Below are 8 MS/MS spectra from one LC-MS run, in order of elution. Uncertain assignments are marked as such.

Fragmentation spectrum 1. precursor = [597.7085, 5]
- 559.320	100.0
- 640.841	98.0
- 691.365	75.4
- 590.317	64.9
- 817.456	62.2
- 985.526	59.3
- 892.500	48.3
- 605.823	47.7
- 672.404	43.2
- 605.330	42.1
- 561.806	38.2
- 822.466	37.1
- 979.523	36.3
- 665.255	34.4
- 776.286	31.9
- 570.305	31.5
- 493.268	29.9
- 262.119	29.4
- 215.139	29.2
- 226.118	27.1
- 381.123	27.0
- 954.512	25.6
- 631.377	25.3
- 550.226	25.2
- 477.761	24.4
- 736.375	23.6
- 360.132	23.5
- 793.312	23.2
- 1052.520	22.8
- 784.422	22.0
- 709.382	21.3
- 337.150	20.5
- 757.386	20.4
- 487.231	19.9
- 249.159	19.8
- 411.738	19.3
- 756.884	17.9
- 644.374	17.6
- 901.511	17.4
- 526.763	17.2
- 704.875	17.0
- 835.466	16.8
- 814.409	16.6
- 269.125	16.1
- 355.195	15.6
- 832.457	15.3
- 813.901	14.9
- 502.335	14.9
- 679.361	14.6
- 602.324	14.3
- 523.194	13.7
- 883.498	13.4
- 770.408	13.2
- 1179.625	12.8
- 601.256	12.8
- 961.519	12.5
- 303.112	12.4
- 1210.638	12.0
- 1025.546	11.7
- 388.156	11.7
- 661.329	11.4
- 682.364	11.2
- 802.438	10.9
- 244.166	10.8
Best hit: KGC[Carbamidomethyl]HLLLYPGAFNMTTGPAHWELLTR at M+1
Chance of being right: 99%
Calculated mass: 2982.4997 Da
Cleavages seen: 16 of 25
Fragment matches: 215.139 [internal-LT], 226.118 [internal-PGA], 262.119 [internal-FN], 355.195 [b6++], 411.738 [b7++], 477.761 [y7++], 487.231 [internal-PGAFN], 493.268 [b8++], 502.335 [y4], 561.806 [y9++], 570.305 [b10++], 590.317 [y10++], 605.823 [b11++], 631.377 [y5], 640.841 [y11++], 679.361 [b12++], 682.364 [y12-H2O++], 691.365 [y12++], 709.382 [b6], 736.375 [b13++], 756.884 [y13++], 757.386 [y13++ isotope], 813.901 [y14++], 814.409 [y14++ isotope], 817.456 [y6], 822.466 [b7], 954.512 [y7], 985.526 [b8], 1025.546 [y8], 1179.625 [y10], 1210.638 [b11]

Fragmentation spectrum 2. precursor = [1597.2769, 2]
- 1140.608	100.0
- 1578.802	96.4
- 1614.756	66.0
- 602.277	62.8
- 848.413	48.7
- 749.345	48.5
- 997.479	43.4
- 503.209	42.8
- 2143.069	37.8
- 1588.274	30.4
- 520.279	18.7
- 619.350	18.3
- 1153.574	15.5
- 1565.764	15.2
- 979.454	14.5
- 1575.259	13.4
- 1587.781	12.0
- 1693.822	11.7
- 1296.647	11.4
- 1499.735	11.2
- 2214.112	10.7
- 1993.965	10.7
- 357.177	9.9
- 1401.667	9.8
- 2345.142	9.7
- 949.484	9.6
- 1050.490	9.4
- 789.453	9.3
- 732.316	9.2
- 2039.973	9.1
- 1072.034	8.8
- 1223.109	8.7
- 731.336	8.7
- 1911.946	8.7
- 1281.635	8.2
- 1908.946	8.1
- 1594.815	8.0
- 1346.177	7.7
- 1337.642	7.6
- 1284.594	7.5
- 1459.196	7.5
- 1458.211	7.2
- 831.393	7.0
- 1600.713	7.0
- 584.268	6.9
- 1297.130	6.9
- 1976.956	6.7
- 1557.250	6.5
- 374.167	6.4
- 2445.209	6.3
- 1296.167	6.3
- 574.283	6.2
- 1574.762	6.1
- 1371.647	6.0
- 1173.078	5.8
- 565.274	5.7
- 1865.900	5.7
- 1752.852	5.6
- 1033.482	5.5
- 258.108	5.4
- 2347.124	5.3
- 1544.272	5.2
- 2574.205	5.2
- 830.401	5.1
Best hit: no reliable match

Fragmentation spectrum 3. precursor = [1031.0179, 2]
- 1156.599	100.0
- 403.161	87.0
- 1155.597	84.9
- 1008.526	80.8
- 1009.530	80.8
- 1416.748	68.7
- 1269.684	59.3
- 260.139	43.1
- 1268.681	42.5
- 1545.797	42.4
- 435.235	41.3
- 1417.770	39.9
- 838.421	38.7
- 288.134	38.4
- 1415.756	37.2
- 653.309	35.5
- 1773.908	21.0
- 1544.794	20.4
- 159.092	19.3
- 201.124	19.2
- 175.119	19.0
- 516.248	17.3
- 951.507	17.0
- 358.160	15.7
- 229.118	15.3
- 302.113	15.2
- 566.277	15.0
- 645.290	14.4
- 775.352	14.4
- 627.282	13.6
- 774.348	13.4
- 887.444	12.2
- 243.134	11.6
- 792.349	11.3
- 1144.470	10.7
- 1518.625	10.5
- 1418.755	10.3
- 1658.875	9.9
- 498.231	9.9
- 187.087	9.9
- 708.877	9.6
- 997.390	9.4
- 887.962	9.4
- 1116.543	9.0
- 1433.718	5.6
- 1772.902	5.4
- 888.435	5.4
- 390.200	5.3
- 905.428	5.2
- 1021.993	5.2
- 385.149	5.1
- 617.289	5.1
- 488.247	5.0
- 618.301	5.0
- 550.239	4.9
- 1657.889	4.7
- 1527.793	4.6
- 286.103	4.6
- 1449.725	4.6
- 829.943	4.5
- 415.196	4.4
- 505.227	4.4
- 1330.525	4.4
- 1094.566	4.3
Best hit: TWDLEFLFGIK[Carboxymethyl]SMPYR
Chance of being right: 35%
Other candidates: other 65%
Fragment matches: 159.092 [imm(W)], 175.119 [y1], 201.124 [internal-DL-CO], 229.118 [internal-DL], 243.134 [internal-LE], 260.139 [a2], 288.134 [b2], 302.113 [internal-WD], 358.160 [internal-DLE], 385.149 [b3-H2O], 403.161 [b3], 435.235 [y3], 498.231 [b4-H2O], 516.248 [b4], 566.277 [y4], 627.282 [b5-H2O], 645.290 [b5], 653.309 [y5], 708.877 [y11++], 774.348 [b6-H2O], 792.349 [b6], 829.943 [y13++], 887.444 [y14++], 905.428 [b7], 1009.530 [y8], 1021.993 [precursor-H2O++], 1156.599 [y9], 1269.684 [y10], 1416.748 [y11], 1527.793 [y12-H2O], 1545.797 [y12], 1658.875 [y13], 1773.908 [y14]

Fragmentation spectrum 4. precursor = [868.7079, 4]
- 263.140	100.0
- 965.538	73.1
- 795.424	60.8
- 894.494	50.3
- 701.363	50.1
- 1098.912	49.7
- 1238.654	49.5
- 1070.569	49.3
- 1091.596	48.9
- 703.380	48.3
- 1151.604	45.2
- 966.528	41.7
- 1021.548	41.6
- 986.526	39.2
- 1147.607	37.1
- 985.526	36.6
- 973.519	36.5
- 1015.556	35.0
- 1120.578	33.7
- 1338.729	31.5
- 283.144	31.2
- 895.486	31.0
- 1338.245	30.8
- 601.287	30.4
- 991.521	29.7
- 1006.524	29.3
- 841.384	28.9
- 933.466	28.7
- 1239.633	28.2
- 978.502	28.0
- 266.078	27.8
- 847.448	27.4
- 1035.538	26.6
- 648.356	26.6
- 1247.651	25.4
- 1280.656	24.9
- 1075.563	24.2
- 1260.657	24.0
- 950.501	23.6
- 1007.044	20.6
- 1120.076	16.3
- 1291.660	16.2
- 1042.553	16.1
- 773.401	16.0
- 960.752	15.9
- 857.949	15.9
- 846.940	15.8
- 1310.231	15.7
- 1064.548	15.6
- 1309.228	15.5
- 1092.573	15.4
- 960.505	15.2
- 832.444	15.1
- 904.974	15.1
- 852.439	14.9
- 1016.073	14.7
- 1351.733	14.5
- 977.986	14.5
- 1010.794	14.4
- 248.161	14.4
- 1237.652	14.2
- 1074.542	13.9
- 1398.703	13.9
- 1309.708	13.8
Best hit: VYFSGNEGPLLLLLHGGGHSALSWAVFTEAVTK at M+1
Chance of being right: 70%
Other candidates: VYFSGN[Deamidated]EGPLLLLLHGGGHSALSWAVFTEAVTK 20%
The extra dalton could be deamidation or an isotope peak.
Protein: Protein phosphatase methylesterase 1 (NEMVEDRAFT_v1g185277, A7S3L3)
Species: Nematostella vectensis
Fragment matches for the leading candidate: 248.161 [y2], 263.140 [b2], 648.356 [y6], 703.380 [y13-NH3++], 795.424 [y7], 847.448 [b16-NH3++], 852.439 [y16++], 894.494 [y8], 965.538 [y9], 977.986 [y19++], 1147.607 [y22++], 1151.604 [y10], 1238.654 [y11], 1280.656 [b25-NH3++], 1309.228 [y25++], 1351.733 [y12]

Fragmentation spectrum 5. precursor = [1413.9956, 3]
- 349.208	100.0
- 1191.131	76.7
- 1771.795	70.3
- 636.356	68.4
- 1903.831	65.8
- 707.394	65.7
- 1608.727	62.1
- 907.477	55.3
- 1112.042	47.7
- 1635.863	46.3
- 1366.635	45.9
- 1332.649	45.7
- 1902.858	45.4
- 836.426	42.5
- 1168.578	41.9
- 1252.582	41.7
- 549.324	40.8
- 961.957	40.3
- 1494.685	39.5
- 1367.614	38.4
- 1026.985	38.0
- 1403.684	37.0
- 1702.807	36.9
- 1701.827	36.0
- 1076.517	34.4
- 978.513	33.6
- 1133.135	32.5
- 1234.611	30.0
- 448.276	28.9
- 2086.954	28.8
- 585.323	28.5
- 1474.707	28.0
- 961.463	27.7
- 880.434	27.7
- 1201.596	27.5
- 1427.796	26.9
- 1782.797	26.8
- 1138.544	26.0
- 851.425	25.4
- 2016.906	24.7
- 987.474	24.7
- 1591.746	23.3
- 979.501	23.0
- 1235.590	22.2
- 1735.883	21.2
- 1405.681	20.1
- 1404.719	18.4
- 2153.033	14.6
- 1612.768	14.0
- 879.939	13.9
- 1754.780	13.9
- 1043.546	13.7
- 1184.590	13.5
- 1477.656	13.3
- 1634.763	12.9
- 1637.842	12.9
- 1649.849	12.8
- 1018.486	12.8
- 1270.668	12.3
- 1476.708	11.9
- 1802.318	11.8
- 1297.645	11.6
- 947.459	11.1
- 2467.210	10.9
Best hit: YKGHVTWDTLMAANLGYMVALMYNQNNC[Carbamidomethyl]AAEASTVTTK at M+2
Chance of being right: 99%
Calculated mass: 4236.9741 Da
Cleavages seen: 27 of 37
Fragment matches: 349.208 [y3], 448.276 [y4], 549.324 [y5], 585.323 [b5], 636.356 [y6], 707.394 [y7], 836.426 [y8], 851.425 [b15++], 879.939 [b16++], 880.434 [b16++ isotope], 907.477 [y9], 961.463 [b17++], 961.957 [b17++ isotope], 978.513 [y10], 987.474 [b8], 1018.486 [b18-NH3++], 1026.985 [b18++], 1076.517 [b19++], 1112.042 [b20++], 1138.544 [y11], 1168.578 [b21++], 1184.590 [b10-NH3], 1201.596 [b10], 1252.582 [y12], 1332.649 [b11], 1366.635 [y13], 1403.684 [b12], 1474.707 [b13], 1477.656 [y14-NH3], 1494.685 [y14], 1608.727 [y15], 1701.827 [b15], 1754.780 [y16-NH3], 1771.795 [y16], 1902.858 [y17], 2086.954 [y19], 2467.210 [b22]

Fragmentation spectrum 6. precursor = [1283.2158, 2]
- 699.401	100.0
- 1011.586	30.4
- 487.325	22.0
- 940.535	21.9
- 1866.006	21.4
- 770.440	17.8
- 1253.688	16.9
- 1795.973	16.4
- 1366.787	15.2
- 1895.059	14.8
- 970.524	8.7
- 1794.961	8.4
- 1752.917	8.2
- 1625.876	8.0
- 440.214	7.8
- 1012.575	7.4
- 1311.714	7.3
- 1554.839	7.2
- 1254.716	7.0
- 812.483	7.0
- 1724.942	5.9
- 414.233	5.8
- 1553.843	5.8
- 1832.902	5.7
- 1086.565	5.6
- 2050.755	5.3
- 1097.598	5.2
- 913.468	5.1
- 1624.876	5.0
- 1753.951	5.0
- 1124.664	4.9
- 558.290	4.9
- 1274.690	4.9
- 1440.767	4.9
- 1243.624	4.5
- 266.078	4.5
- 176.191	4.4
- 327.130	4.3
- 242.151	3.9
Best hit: LKGDSGIVAEDIIEIAGAIPDNLIK at M+1
Chance of being right: 99%
Calculated mass: 2563.4109 Da
Cleavages seen: 12 of 24
Protein: Replication factor C subunit 4 (NEMVEDRAFT_v1g166761, A7S5R5)
Species: Nematostella vectensis
Fragment matches: 242.151 [internal-IAG], 327.130 [internal-PDN], 414.233 [b4], 440.214 [internal-IPDN], 487.325 [y4], 558.290 [b6], 699.401 [y6], 770.440 [b8], 812.483 [y7], 940.535 [y9], 970.524 [b10], 1011.586 [y10], 1124.664 [y11], 1253.688 [y12], 1311.714 [b13], 1366.787 [y13], 1440.767 [b14], 1553.843 [b15], 1554.839 [b15 isotope], 1624.876 [b16], 1625.876 [b16 isotope], 1724.942 [a18], 1752.917 [b18], 1794.961 [y17], 1795.973 [y17 isotope], 1866.006 [b19]

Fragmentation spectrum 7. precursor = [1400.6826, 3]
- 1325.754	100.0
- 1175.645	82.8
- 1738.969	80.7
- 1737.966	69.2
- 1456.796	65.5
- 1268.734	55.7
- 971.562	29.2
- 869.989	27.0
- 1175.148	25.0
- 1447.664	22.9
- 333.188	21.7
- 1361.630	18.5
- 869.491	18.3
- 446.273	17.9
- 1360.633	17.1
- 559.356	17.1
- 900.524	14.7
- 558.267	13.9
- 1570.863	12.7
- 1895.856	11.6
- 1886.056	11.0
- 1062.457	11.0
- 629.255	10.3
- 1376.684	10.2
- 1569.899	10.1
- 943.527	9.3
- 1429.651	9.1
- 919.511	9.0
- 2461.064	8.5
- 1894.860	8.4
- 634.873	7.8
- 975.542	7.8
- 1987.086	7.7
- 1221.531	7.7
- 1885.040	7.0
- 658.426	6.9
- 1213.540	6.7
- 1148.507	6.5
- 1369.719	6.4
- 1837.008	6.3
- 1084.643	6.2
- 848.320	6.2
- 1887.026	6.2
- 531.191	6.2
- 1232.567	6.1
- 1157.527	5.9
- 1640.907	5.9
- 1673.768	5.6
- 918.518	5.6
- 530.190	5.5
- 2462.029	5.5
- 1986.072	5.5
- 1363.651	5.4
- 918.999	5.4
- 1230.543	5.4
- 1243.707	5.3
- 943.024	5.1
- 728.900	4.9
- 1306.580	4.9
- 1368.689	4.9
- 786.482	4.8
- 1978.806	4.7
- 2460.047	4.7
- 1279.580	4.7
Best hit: ATFHTPFMELGQSPEGC[Carbamidomethyl]SSFTFPAIMGPSLANQVLLASR at M+3
Chance of being right: 99%
Calculated mass: 4196.0169 Da
Cleavages seen: 22 of 38
Protein: Delta(3),Delta(2)-enoyl-CoA isomerase (NEMVEDRAFT_v1g194333, A7SWU2)
Species: Nematostella vectensis
Fragment matches: 333.188 [y3], 446.273 [y4], 558.267 [b5], 559.356 [y5], 634.873 [y12++], 658.426 [y6], 728.900 [y14++], 786.482 [y7], 869.491 [y17++], 869.989 [y17++ isotope], 900.524 [y8], 943.024 [y18++], 943.527 [y18++ isotope], 971.562 [y9], 1062.457 [b9], 1084.643 [y10], 1221.531 [b22-H2O++], 1230.543 [b22++], 1232.567 [b11], 1268.734 [y12], 1325.754 [y13], 1360.633 [b12], 1361.630 [b12 isotope], 1429.651 [b13-H2O], 1447.664 [b13], 1456.796 [y14], 1569.899 [y15], 1640.907 [y16], 1673.768 [b15], 1737.966 [y17], 1738.969 [y17 isotope], 1885.040 [y18], 1886.056 [y18 isotope], 1986.072 [y19], 1987.086 [y19 isotope], 2460.047 [b22], 2461.064 [b22 isotope]

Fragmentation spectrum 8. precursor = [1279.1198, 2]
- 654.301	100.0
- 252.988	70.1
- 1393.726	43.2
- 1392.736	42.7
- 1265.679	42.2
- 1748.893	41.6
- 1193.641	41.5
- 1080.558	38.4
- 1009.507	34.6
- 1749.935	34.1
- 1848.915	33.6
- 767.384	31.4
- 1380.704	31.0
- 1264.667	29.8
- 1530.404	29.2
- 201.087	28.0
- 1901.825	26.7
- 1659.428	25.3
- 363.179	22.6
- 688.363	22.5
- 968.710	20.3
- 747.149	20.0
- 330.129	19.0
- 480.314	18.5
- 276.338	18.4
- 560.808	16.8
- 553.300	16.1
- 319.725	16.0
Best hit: AEEYTDVNELQALAELLGAYGMR at M+1
Chance of being right: 99%
Calculated mass: 2555.2214 Da
Cleavages seen: 11 of 22
Protein: Nck-associated protein 1 homolog (napA, A7RU46)
Species: Nematostella vectensis
Fragment matches: 201.087 [b2], 330.129 [b3], 363.179 [y3], 654.301 [y6], 688.363 [y13-NH3++], 767.384 [y7], 1009.507 [y9], 1080.558 [y10], 1193.641 [y11], 1264.667 [y12], 1265.679 [y12 isotope], 1392.736 [y13], 1748.893 [y16]

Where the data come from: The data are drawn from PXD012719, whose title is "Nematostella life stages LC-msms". Species sampled: Nematostella vectensis. Peptides were produced with trypsin as the protease. Recorded with HCD fragmentation (instrument: Q Exactive).